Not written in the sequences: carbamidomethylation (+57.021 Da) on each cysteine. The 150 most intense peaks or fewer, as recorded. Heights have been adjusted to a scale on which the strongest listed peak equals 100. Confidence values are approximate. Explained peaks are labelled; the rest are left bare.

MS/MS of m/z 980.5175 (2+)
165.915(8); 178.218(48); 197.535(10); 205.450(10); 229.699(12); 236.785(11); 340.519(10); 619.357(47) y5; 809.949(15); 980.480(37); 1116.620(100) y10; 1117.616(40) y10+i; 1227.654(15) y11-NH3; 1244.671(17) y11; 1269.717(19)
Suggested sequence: SSVLSNQQPGLMVPFSLR (toss-up)
Neutral mass: 1959.020 Da

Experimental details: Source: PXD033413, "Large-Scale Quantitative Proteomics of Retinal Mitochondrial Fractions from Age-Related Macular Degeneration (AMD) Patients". Taxon: Homo sapiens. The protein sample was treated with trypsin for digestion. Analysis was carried out on Orbitrap Fusion Lumos.